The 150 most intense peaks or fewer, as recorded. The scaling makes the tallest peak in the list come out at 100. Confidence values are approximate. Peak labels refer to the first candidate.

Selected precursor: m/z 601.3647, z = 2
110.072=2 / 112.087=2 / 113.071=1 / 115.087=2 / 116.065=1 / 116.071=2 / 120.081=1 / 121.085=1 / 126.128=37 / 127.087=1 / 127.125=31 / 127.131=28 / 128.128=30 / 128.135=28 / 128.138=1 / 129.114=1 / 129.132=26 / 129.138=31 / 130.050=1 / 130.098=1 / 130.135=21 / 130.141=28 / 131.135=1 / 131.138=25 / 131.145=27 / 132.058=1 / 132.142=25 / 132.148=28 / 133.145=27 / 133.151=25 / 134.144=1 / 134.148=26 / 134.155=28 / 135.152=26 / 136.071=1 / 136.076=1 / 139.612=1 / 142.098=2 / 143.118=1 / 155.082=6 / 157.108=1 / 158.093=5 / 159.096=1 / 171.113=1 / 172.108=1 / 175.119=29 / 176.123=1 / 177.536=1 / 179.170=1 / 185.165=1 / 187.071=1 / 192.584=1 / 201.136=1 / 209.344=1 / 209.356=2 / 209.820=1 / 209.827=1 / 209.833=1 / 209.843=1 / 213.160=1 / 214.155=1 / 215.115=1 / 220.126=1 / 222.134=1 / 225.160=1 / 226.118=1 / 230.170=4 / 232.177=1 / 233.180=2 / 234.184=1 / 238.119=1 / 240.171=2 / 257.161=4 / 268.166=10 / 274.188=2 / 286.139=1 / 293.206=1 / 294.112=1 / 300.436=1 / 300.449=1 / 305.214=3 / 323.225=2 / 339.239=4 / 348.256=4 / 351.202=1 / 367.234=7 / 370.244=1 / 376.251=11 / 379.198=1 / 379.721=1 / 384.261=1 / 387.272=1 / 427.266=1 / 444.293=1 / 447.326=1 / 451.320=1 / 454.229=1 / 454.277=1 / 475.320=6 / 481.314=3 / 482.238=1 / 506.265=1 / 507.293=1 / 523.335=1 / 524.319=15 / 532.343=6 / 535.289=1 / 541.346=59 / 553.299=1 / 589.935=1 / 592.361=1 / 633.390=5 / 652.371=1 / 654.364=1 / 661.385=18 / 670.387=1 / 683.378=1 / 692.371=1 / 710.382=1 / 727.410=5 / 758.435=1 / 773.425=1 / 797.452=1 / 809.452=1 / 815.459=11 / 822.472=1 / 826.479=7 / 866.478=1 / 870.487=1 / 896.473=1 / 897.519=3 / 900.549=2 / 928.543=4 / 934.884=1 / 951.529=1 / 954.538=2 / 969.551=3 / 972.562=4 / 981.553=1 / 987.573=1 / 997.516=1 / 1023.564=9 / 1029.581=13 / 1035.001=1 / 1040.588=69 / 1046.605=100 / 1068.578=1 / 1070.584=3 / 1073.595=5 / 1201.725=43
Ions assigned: 112.09 Imm-R-NH3; 126.13 tag reporter; 127.13 tag reporter; 127.13 tag reporter; 128.13 tag reporter; 128.14 tag reporter; 128.14 tag reporter; 129.11 Imm-R; 129.13 tag reporter; 129.14 tag reporter; 130.14 tag reporter; 130.14 tag reporter; 131.14 tag reporter; 131.14 tag reporter; 131.15 tag reporter; 132.14 tag reporter; 132.15 tag reporter; 133.15 tag reporter; 133.15 tag reporter; 134.14 tag reporter; 134.15 tag reporter; 134.16 tag reporter; 135.15 tag reporter; 157.11 y1-H2O; 158.09 y1-NH3; 159.10 y1-NH3 13C; 175.12 y1; 176.12 y1 13C; 257.16 y2-NH3; 268.17 internal PGL; 274.19 y2; 286.14 internal VGE; 305.21 whole tag; 348.26 a1; 367.23 internal PGLV; 370.24 y3-NH3; 376.25 b1; 387.27 y3; 427.27 y4-NH3; 444.29 y4; 447.33 a2; 475.32 b2; 524.32 y5-NH3; 532.34 b3; 541.35 y5; 592.36 precursor-H2O^2; 633.39 a4; 661.39 b4; 670.39 y6; 710.38 y7-NH3; 727.41 y7; 758.44 b5; 797.45 b6-H2O; 809.45 y8-NH3; 815.46 b6; 826.48 y8; 900.55 a7; 928.54 b7; 1201.73 precursor
Putative peptide: [TMTpro]-AVGEPGLVR 0.99
PTMs: a TMTpro tag on the N-terminus | Elemental formula: C47[13C]7H93N13[15N]2O15 | Calculated mass: 1200.7151 Da | Intensity explained: 73% | Protein: Striated muscle preferentially expressed protein kinase (SPEG, Q15772)

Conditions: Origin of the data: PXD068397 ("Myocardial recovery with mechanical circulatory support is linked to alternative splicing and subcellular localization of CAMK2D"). Species of origin: Homo sapiens. The peptides result from digestion with trypsin. Tandem mass spectra were obtained on Q Exactive HF-X. Processing: isotope clusters collapsed and converted to charge 1; other peaks left as measured.